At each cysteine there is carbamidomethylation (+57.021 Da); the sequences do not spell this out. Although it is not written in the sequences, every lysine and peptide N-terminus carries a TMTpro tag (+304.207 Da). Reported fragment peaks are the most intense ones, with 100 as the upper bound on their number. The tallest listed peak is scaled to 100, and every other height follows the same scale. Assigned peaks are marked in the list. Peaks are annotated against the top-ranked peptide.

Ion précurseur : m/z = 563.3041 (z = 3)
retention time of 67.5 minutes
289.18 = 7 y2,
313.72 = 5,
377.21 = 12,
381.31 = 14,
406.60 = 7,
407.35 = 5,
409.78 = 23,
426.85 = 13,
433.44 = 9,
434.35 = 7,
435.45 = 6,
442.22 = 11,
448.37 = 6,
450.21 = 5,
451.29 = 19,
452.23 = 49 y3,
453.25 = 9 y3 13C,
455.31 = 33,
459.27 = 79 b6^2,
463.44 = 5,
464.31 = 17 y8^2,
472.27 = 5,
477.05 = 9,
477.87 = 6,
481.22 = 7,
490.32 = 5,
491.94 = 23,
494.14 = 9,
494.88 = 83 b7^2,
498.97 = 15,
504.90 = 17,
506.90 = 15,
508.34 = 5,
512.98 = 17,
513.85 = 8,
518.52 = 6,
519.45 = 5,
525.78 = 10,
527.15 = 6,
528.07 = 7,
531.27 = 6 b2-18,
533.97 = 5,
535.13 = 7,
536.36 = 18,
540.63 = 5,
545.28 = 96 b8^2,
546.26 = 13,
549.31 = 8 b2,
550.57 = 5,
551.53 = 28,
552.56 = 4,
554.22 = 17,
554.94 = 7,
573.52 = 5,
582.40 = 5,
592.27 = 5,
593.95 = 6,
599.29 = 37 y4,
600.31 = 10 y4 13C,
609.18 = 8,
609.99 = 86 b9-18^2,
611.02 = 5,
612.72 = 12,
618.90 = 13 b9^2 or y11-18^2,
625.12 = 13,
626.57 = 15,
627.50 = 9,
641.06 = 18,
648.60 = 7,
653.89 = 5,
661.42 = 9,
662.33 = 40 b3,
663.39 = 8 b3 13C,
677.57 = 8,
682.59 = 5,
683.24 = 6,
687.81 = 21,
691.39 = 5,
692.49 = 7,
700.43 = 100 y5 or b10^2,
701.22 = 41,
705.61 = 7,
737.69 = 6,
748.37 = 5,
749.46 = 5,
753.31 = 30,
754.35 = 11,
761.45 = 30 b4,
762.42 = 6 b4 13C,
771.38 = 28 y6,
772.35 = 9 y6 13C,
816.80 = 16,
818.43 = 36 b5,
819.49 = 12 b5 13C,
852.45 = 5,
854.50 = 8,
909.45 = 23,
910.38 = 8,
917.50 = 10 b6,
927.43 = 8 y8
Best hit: EDIVGVATFYNR
Confidence in the match: confident, 99%
Theoretical neutral mass: 1686.8902 Da
Precursor error: +0.2 ppm
Matched intensity: 50%
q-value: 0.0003

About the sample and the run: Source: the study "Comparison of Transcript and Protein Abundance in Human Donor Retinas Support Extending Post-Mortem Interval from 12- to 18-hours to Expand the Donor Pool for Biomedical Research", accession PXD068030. Origin (species): Homo sapiens. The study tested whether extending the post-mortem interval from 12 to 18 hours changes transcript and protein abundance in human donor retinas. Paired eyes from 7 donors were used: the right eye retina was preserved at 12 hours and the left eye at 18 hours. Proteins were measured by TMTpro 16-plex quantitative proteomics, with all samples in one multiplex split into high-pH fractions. Conditions of this sample: material: retina (macular punch inferior to fovea); mixed in multiplex: post-mortem interval 12 h and 18 h, 7 donors; fraction: high pH fraction 26% acetonitrile. The proteins had been digested by trypsin. How were the spectra acquired? On Orbitrap Eclipse, using CID. Fragments were measured at unit resolution, so match them within 0.5 m/z.